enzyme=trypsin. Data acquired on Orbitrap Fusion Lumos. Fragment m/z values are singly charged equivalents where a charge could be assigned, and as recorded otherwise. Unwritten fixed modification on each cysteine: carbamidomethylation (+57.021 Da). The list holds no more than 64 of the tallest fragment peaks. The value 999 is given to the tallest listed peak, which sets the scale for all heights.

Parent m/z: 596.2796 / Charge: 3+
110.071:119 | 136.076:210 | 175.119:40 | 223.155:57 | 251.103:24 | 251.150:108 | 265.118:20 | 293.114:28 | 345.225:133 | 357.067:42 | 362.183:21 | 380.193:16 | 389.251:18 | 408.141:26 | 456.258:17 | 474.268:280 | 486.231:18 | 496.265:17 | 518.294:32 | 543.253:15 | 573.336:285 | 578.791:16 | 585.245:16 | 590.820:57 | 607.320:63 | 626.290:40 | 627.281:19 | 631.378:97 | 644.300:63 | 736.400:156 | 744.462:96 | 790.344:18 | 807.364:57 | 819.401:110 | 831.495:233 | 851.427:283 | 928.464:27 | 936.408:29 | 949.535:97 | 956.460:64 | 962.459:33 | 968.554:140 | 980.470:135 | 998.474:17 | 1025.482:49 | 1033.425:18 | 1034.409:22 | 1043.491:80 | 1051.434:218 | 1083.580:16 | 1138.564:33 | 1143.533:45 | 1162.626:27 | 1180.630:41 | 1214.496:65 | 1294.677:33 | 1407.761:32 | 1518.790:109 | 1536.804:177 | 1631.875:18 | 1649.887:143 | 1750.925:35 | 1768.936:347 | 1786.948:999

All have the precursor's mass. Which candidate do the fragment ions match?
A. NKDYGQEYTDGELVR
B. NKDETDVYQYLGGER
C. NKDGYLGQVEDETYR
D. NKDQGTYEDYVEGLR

Option D. Matched b and y ion counts: 3 for A, 1 for B, 1 for C and 15 for D.

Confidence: 99%
Fragment annotation: {"136.076": "Imm-Y", "175.119": "y1", "345.225": "y3", "408.141": "internal YED", "456.258": "y4-H2O", "474.268": "y4", "486.231": "b4", "543.253": "b5", "573.336": "y5", "626.290": "b6-H2O", "644.300": "b6", "736.400": "y6", "790.344": "b7-NH3", "807.364": "b7", "851.427": "y7", "936.408": "b8", "962.459": "y8-H2O", "980.470": "y8", "1033.425": "b9-H2O", "1034.409": "b9-NH3", "1051.434": "b9", "1143.533": "y9", "1214.496": "b10"}